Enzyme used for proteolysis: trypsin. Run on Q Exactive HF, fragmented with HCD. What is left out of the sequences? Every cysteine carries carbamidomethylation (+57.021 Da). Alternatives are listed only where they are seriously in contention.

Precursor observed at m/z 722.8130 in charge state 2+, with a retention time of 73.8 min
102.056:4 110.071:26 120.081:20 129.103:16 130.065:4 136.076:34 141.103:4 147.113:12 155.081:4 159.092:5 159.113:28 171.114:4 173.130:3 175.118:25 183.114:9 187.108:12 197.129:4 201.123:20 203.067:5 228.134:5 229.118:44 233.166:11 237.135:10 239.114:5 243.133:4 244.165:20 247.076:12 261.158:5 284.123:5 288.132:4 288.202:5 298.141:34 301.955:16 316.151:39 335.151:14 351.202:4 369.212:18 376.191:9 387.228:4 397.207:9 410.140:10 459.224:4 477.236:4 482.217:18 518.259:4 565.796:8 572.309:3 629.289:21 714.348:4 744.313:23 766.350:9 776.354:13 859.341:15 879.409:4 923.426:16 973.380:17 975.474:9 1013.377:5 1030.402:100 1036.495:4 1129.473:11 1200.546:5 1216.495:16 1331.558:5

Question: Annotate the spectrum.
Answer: 175.12 [y1], 335.15 [y2], 482.22 [y3], 629.29 [y4], 744.31 [y5], 859.34 [y6], 973.38 [y7], 1030.40 [y8], 1129.47 [y9], 1216.50 [y10], 1331.56 [y11], 229.12 [b2], 316.15 [b3], 1013.38 [y8-NH3], 298.14 [b3-H2O], 397.21 [b4-H2O], 201.12 [a2], 159.11 [internal SV-CO], 187.11 [internal SV], 203.07 [internal DS], 120.08 [Imm-F]

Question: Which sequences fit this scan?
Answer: LDSVGNDDFFCR - near certain, 99%

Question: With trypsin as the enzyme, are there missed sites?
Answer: The peptide contains none.

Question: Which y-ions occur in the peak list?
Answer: y1, y2, y3, y4, y5, y6, y7, y8, y9, y10 and y11.

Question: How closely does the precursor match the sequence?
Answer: Referenced to the computed m/z of 722.8117, the error is +1.8 ppm.